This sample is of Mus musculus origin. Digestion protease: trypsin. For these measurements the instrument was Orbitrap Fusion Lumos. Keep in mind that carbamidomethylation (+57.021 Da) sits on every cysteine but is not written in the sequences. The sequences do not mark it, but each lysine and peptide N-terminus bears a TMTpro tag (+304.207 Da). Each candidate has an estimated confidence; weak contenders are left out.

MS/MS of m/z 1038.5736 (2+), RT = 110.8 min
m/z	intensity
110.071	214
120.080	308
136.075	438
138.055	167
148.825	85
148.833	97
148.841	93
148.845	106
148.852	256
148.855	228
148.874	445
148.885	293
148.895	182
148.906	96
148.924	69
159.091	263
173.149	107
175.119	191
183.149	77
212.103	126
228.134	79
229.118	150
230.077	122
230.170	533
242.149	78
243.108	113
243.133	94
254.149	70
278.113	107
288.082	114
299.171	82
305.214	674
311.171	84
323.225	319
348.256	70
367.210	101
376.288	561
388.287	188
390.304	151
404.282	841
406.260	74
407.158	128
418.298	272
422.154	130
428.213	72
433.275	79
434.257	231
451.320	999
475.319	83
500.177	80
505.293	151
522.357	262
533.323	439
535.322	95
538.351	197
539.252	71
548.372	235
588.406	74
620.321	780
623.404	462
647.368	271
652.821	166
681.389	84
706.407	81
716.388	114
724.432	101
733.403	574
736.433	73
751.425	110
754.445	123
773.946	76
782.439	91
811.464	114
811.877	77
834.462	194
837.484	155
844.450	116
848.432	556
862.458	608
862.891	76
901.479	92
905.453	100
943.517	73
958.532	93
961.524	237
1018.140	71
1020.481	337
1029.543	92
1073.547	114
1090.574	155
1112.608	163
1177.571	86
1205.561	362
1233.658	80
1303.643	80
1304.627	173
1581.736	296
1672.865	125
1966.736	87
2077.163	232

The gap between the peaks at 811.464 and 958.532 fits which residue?
A residue mass of 147.068, that of phenylalanine (F), matches the observed gap of 147.068.

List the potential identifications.
VPLNQFDFSWSK (near certain)

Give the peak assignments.
120.080 → imm. F
159.091 → imm. W
305.214 → intact tag
376.288 → a1
404.282 → b1
451.320 → y1
538.351 → y2
724.432 → y3
811.464 → y4
958.532 → y5
1672.865 → y11